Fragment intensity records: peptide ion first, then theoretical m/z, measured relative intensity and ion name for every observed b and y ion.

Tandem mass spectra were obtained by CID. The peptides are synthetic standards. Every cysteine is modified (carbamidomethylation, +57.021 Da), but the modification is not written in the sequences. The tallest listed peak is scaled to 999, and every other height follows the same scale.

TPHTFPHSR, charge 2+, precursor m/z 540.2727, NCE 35
```text
1) 175.119 | 2 <y1+>
2) 199.108 | 1 <b2+>
3) 219.111 | 2 <b4++>
4) 262.151 | 2 <y2+>
5) 322.169 | 1 <y5++>
6) 336.167 | 7 <b3+>
7) 399.210 | 2 <y3+>
8) 437.214 | 9 <b4+>
9) 441.222 | 999 <y7++>
10) 453.217 | 2 <b8++>
11) 489.749 | 13 <y8++>
12) 496.263 | 40 <y4+>
13) 584.283 | 9 <b5+>
14) 643.331 | 37 <y5+>
15) 681.336 | 1 <b6+>
16) 744.379 | 39 <y6+>
17) 818.394 | 1 <b7+>
18) 881.438 | 8 <y7+>
19) 905.426 | 3 <b8+>
```

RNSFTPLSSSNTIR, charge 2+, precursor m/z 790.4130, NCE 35
```text
1) 271.151 | 115 <b2+>
2) 288.203 | 79 <y2+>
3) 358.183 | 130 <b3+>
4) 389.251 | 38 <y3+>
5) 439.241 | 19 <y8++>
6) 452.238 | 35 <b8++>
7) 503.294 | 58 <y4+>
8) 505.252 | 289 <b4+>
9) 538.291 | 43 <y10++>
10) 539.270 | 32 <b10++>
11) 590.326 | 187 <y5+>
12) 606.299 | 907 <b5+>
13) 646.815 | 281 <b12++>
14) 655.341 | 23 <y12++>
15) 677.358 | 211 <y6+>
16) 703.352 | 97 <b6+>
17) 703.357 | 97 <b13++>
18) 712.362 | 84 <y13++>
19) 764.390 | 379 <y7+>
20) 816.436 | 387 <b7+>
21) 877.474 | 103 <y8+>
22) 903.468 | 367 <b8+>
23) 974.527 | 999 <y9+>
24) 990.500 | 222 <b9+>
25) 1075.574 | 440 <y10+>
26) 1077.532 | 270 <b10+>
27) 1191.575 | 296 <b11+>
28) 1222.643 | 277 <y11+>
29) 1292.623 | 364 <b12+>
30) 1309.675 | 331 <y12+>
31) 1405.707 | 794 <b13+>
32) 1423.718 | 754 <y13+>
```

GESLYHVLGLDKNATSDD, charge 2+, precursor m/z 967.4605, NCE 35
```text
1) 274.103 | 6 <b3+>
2) 336.104 | 10 <y3+>
3) 387.187 | 24 <b4+>
4) 437.151 | 47 <y4+>
5) 508.189 | 21 <y5+>
6) 518.233 | 2 <y10++>
7) 535.287 | 2 <b10++>
8) 550.251 | 42 <b5+>
9) 622.231 | 49 <y6+>
10) 624.309 | 17 <y12++>
11) 656.848 | 18 <b12++>
12) 687.310 | 288 <b6+>
13) 692.839 | 64 <y13++>
14) 713.870 | 65 <b13++>
15) 749.388 | 214 <b14++>
16) 750.326 | 296 <y7+>
17) 774.370 | 58 <y14++>
18) 786.378 | 734 <b7+>
19) 799.912 | 244 <b15++>
20) 830.912 | 88 <y15++>
21) 843.428 | 148 <b16++>
22) 865.353 | 325 <y8+>
23) 874.429 | 19 <y16++>
24) 899.462 | 756 <b8+>
25) 900.942 | 999 <b17++>
26) 938.950 | 87 <y17++>
27) 956.484 | 101 <b9+>
28) 978.437 | 62 <y9+>
29) 1035.459 | 573 <y10+>
30) 1069.568 | 500 <b10+>
31) 1148.543 | 565 <y11+>
32) 1184.595 | 394 <b11+>
33) 1247.611 | 256 <y12+>
34) 1312.690 | 147 <b12+>
35) 1384.670 | 248 <y13+>
36) 1426.733 | 51 <b13+>
37) 1497.770 | 135 <b14+>
38) 1547.734 | 57 <y14+>
39) 1598.817 | 18 <b15+>
40) 1660.818 | 3 <y15+>
41) 1685.849 | 1 <b16+>
```

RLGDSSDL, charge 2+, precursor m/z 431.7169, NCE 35
```text
1) 132.102 | 149 <y1+>
2) 247.129 | 191 <y2+>
3) 265.140 | 10 <b5++>
4) 270.192 | 33 <b2+>
5) 308.656 | 6 <b6++>
6) 327.214 | 9 <b3+>
7) 334.161 | 33 <y3+>
8) 366.170 | 196 <b7++>
9) 421.193 | 39 <y4+>
10) 442.241 | 65 <b4+>
11) 529.273 | 82 <b5+>
12) 536.220 | 7 <y5+>
13) 593.241 | 18 <y6+>
14) 616.305 | 284 <b6+>
15) 706.325 | 1 <y7+>
16) 731.332 | 999 <b7+>
```

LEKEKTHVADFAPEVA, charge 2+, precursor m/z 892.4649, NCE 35
```text
1) 318.166 | 2 <y3+>
2) 371.229 | 7 <b3+>
3) 415.219 | 240 <y4+>
4) 483.274 | 3 <b8++>
5) 486.256 | 56 <y5+>
6) 500.271 | 37 <b4+>
7) 576.306 | 4 <b10++>
8) 628.366 | 25 <b5+>
9) 633.324 | 38 <y6+>
10) 642.833 | 5 <y12++>
11) 649.841 | 10 <b11++>
12) 685.359 | 48 <b12++>
13) 707.354 | 2 <y13++>
14) 729.414 | 22 <b6+>
15) 733.886 | 36 <b13++>
16) 748.351 | 15 <y7+>
17) 771.402 | 90 <y14++>
18) 798.407 | 335 <b14++>
19) 819.388 | 31 <y8+>
20) 835.923 | 13 <y15++>
21) 847.941 | 999 <b15++>
22) 866.473 | 57 <b7+>
23) 918.457 | 11 <y9+>
24) 965.541 | 182 <b8+>
25) 1036.579 | 109 <b9+>
26) 1055.516 | 44 <y10+>
27) 1151.605 | 212 <b10+>
28) 1156.563 | 42 <y11+>
29) 1284.658 | 26 <y12+>
30) 1298.674 | 170 <b11+>
31) 1369.711 | 593 <b12+>
32) 1413.701 | 25 <y13+>
33) 1466.764 | 1 <b13+>
34) 1541.796 | 3 <y14+>
35) 1595.806 | 3 <b14+>
```

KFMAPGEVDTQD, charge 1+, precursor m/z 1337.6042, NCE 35
```text
1) 407.211 | 3 <b3+>
2) 478.178 | 31 <y4+>
3) 478.248 | 31 <b4+>
4) 575.301 | 10 <b5+>
5) 577.246 | 18 <y5+>
6) 632.323 | 11 <b6+>
7) 706.289 | 4 <y6+>
8) 761.365 | 95 <b7+>
9) 763.310 | 12 <y7+>
10) 860.363 | 999 <y8+>
11) 860.433 | 999 <b8+>
12) 931.400 | 221 <y9+>
13) 975.460 | 472 <b9+>
14) 1062.441 | 51 <y10+>
15) 1076.508 | 116 <b10+>
16) 1204.567 | 327 <b11+>
17) 1209.509 | 53 <y11+>
```

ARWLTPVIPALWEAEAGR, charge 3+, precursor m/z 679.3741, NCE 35
```text
1) 216.614 | 2 <y4++>
2) 228.146 | 4 <b2+>
3) 232.140 | 58 <y2+>
4) 252.132 | 1 <y5++>
5) 264.158 | 1 <b4++>
6) 303.178 | 89 <y3+>
7) 363.208 | 12 <b6++>
8) 409.693 | 42 <y7++>
9) 412.742 | 42 <b7++>
10) 414.225 | 16 <b3+>
11) 432.220 | 189 <y4+>
12) 466.235 | 35 <y8++>
13) 469.285 | 362 <b8++>
14) 503.257 | 254 <y5+>
15) 517.811 | 32 <b9++>
16) 527.309 | 24 <b4+>
17) 550.280 | 999 <y10++>
18) 553.329 | 120 <b10++>
19) 606.822 | 113 <y11++>
20) 609.872 | 452 <b11++>
21) 628.357 | 65 <b5+>
22) 632.300 | 248 <y6+>
23) 702.911 | 307 <b12++>
24) 704.883 | 77 <y13++>
25) 725.409 | 13 <b6+>
26) 755.407 | 25 <y14++>
27) 767.432 | 402 <b13++>
28) 802.951 | 382 <b14++>
29) 811.949 | 16 <y15++>
30) 818.379 | 444 <y7+>
31) 824.478 | 173 <b7+>
32) 867.472 | 303 <b15++>
33) 902.991 | 506 <b16++>
34) 904.988 | 36 <y16++>
35) 931.463 | 293 <y8+>
36) 931.502 | 293 <b17++>
37) 937.562 | 622 <b8+>
38) 1002.500 | 25 <y9+>
39) 1034.615 | 3 <b9+>
40) 1099.553 | 311 <y10+>
41) 1105.652 | 34 <b10+>
42) 1212.637 | 8 <y11+>
43) 1218.736 | 35 <b11+>
44) 1311.706 | 1 <y12+>
45) 1404.815 | 1 <b12+>
46) 1408.758 | 2 <y13+>
47) 1533.858 | 1 <b13+>
```

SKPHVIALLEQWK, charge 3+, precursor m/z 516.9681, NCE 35
```text
1) 147.113 | 5 <y1+>
2) 157.097 | 18 <b3++>
3) 167.100 | 1 <y2++>
4) 216.134 | 90 <b2+>
5) 225.627 | 24 <b4++>
6) 231.129 | 5 <y3++>
7) 275.161 | 145 <b5++>
8) 295.650 | 14 <y4++>
9) 313.187 | 5 <b3+>
10) 331.703 | 497 <b6++>
11) 333.192 | 99 <y2+>
12) 352.192 | 126 <y5++>
13) 367.221 | 277 <b7++>
14) 408.734 | 133 <y6++>
15) 423.763 | 546 <b8++>
16) 444.253 | 106 <y7++>
17) 450.246 | 190 <b4+>
18) 461.251 | 160 <y3+>
19) 480.305 | 417 <b9++>
20) 500.795 | 145 <y8++>
21) 544.827 | 147 <b10++>
22) 549.314 | 205 <b5+>
23) 550.329 | 103 <y9++>
24) 590.293 | 680 <y4+>
25) 608.856 | 117 <b11++>
26) 618.859 | 18 <y10++>
27) 662.398 | 90 <b6+>
28) 667.385 | 999 <y11++>
29) 701.896 | 203 <b12++>
30) 703.377 | 710 <y5+>
31) 731.432 | 7 <y12++>
32) 733.436 | 141 <b7+>
33) 816.461 | 322 <y6+>
34) 846.520 | 125 <b8+>
35) 887.499 | 492 <y7+>
36) 959.604 | 14 <b9+>
37) 1000.583 | 125 <y8+>
38) 1088.646 | 3 <b10+>
39) 1099.651 | 27 <y9+>
40) 1216.705 | 4 <b11+>
```

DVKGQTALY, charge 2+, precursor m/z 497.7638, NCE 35
```text
1) 182.081 | 384 <y1+>
2) 215.103 | 55 <b2+>
3) 264.642 | 1 <b5++>
4) 295.165 | 239 <y2+>
5) 315.166 | 1 <b6++>
6) 343.198 | 59 <b3+>
7) 350.685 | 50 <b7++>
8) 366.202 | 28 <y3+>
9) 400.219 | 6 <b4+>
10) 407.227 | 349 <b8++>
11) 440.250 | 8 <y8++>
12) 467.250 | 97 <y4+>
13) 528.278 | 86 <b5+>
14) 595.309 | 4 <y5+>
15) 629.325 | 42 <b6+>
16) 652.330 | 66 <y6+>
17) 700.362 | 367 <b7+>
18) 780.425 | 235 <y7+>
19) 813.446 | 999 <b8+>
```

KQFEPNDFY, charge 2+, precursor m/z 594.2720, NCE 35
```text
1) 182.081 | 196 <y1+>
2) 257.161 | 15 <b2+>
3) 267.140 | 1 <b4++>
4) 329.150 | 195 <y2+>
5) 372.687 | 5 <b6++>
6) 404.229 | 116 <b3+>
7) 430.201 | 104 <b7++>
8) 444.177 | 24 <y3+>
9) 503.735 | 999 <b8++>
10) 533.272 | 885 <b4+>
11) 558.219 | 9 <y4+>
12) 630.325 | 12 <b5+>
13) 655.272 | 810 <y5+>
14) 744.367 | 57 <b6+>
15) 784.315 | 100 <y6+>
16) 859.394 | 378 <b7+>
17) 931.383 | 37 <y7+>
18) 1006.463 | 840 <b8+>
```

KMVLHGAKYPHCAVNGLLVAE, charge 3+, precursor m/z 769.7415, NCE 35
```text
1) 219.098 | 20 <y2+>
2) 260.143 | 2 <b2+>
3) 305.181 | 6 <b5++>
4) 318.166 | 25 <y3+>
5) 359.211 | 6 <b3+>
6) 369.210 | 1 <b7++>
7) 431.250 | 25 <y4+>
8) 433.257 | 4 <b8++>
9) 472.295 | 10 <b4+>
10) 514.789 | 5 <b9++>
11) 544.334 | 11 <y5+>
12) 563.315 | 24 <b10++>
13) 591.800 | 38 <y11++>
14) 601.356 | 9 <y6+>
15) 609.354 | 22 <b5+>
16) 631.845 | 35 <b11++>
17) 640.327 | 34 <y12++>
18) 666.376 | 15 <b6+>
19) 711.860 | 66 <b12++>
20) 721.858 | 99 <y13++>
21) 737.413 | 67 <b7+>
22) 747.379 | 16 <b13++>
23) 796.913 | 40 <b14++>
24) 814.467 | 10 <y8+>
25) 821.424 | 24 <y15++>
26) 849.935 | 8 <y16++>
27) 853.935 | 22 <b15++>
28) 865.508 | 19 <b8+>
29) 882.445 | 42 <b16++>
30) 885.504 | 21 <y9+>
31) 918.465 | 21 <y17++>
32) 938.987 | 329 <b17++>
33) 975.007 | 33 <y18++>
34) 995.529 | 971 <b18++>
35) 1024.541 | 152 <y19++>
36) 1028.571 | 32 <b9+>
37) 1045.063 | 999 <b19++>
38) 1045.535 | 999 <y10+>
39) 1080.582 | 315 <b20++>
40) 1090.061 | 136 <y20++>
41) 1125.624 | 11 <b10+>
42) 1182.594 | 7 <y11+>
43) 1262.683 | 14 <b11+>
44) 1279.646 | 10 <y12+>
45) 1422.713 | 3 <b12+>
```

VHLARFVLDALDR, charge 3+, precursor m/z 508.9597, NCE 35
```text
1) 175.119 | 25 <y1+>
2) 211.132 | 1 <b4++>
3) 237.135 | 183 <b2+>
4) 289.182 | 4 <b5++>
5) 290.146 | 6 <y2+>
6) 295.151 | 1 <y5++>
7) 350.219 | 61 <b3+>
8) 351.693 | 19 <y6++>
9) 362.716 | 19 <b6++>
10) 401.227 | 1 <y7++>
11) 403.230 | 24 <y3+>
12) 412.250 | 103 <b7++>
13) 421.256 | 4 <b4+>
14) 468.793 | 94 <b8++>
15) 474.267 | 85 <y4+>
16) 526.306 | 51 <b9++>
17) 552.812 | 14 <y9++>
18) 561.825 | 39 <b10++>
19) 577.357 | 3 <b5+>
20) 588.330 | 178 <y10++>
21) 589.294 | 109 <y5+>
22) 618.367 | 11 <b11++>
23) 644.872 | 999 <y11++>
24) 675.880 | 37 <b12++>
25) 702.378 | 79 <y6+>
26) 713.402 | 38 <y12++>
27) 724.425 | 9 <b6+>
28) 801.446 | 8 <y7+>
29) 823.494 | 19 <b7+>
30) 936.578 | 4 <b8+>
31) 948.515 | 3 <y8+>
32) 1051.605 | 1 <b9+>
33) 1122.642 | 1 <b10+>
```